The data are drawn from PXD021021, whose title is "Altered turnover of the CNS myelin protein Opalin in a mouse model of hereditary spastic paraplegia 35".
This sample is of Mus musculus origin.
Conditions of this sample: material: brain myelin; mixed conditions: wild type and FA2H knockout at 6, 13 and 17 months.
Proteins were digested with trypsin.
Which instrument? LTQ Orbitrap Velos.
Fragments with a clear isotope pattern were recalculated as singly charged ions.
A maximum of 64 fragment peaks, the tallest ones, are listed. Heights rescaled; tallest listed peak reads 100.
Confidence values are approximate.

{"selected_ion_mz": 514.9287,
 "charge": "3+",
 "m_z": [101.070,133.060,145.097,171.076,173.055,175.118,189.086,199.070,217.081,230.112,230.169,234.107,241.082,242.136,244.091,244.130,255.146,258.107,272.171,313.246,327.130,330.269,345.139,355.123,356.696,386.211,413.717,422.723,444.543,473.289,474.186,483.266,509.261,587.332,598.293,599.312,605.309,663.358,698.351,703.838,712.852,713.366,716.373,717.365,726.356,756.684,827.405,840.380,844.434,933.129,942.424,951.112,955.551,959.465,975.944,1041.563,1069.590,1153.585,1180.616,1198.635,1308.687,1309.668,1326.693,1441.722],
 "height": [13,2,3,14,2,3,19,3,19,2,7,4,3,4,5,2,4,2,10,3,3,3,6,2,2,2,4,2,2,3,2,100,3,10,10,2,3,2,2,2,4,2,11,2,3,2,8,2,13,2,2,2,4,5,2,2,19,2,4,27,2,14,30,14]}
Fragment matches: y1 175.118, y2 272.171, y3 386.211, y4 483.266, y4++ 242.136, y5 598.293, y6 955.551, y7 1069.590, y8 1198.635, y9 1326.693, y10 1441.722, b2 217.081, b3 345.139, b4 474.186, y2-NH3 255.146, y8-H2O 1180.616, y9-H2O 1308.687, y9-NH3 1309.668, y10-NH3++ 712.852, b2-H2O 199.070, b3-H2O 327.130, a2 189.086, int(QE-CO) 230.112, int(DQ) 244.091, int(QE) 258.107, int(K(+229.16)D) 473.289, int(NK(+229.16)D) 587.332, int(ENK(+229.16)D) 716.373, imm. Q 101.070, whole tag 230.169
Interpretation: TDQENK(+229.16)DPNPR, high
Bonds covered: 10 of 10
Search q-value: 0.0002
Source protein: Protein phosphatase 1 regulatory inhibitor subunit 16B (Ppp1r16b, Q8VHQ3)
Taxon: Mus musculus